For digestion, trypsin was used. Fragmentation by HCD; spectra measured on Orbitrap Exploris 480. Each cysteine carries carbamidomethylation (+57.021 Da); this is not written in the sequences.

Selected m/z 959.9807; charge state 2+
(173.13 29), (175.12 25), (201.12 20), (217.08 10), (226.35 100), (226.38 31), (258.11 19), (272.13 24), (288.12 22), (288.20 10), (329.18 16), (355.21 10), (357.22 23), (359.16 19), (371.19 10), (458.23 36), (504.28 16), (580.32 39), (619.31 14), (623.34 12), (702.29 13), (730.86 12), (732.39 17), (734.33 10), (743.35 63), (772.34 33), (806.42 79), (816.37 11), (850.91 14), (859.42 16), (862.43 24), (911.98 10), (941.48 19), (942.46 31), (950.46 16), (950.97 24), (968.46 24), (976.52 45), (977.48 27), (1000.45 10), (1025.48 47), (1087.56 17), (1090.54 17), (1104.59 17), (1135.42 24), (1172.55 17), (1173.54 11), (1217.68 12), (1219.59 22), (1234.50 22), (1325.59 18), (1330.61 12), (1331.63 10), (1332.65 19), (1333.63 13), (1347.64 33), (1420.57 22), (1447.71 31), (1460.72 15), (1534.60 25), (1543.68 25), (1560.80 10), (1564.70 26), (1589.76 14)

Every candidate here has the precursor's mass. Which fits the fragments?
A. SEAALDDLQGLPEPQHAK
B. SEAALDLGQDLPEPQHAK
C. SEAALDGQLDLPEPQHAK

Which one? A, SEAALDDLQGLPEPQHAK. b and y ions that find a matching peak: 13 for A, 10 for B and 10 for C.

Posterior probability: 99%
Fragment matches: 201.12: y2-NH3; 217.08: b2; 272.13: internal-EAA; 288.12: b3; 355.21: y3; 359.16: b4; 371.19: internal-AALD; 580.32: y5; 702.29: b7; 806.42: y7; 950.97: precursor-H2O^2; 976.52: y9; 1000.45: b10; 1087.56: y10-NH3; 1104.59: y10; 1217.68: y11; 1447.71: y13; 1560.80: y14
Probable co-eluting peptide: SIQEIQELDKDDESLR (2+), giving 175.12: y1; 288.20: y2; 329.18: b3; 458.23: b4; 504.28: y4; 619.31: y5; 734.33: y6; 862.43: y7; 1090.54: y9; 1219.59: y10; 1347.64: y11; 1460.72: y12; 1589.76: y13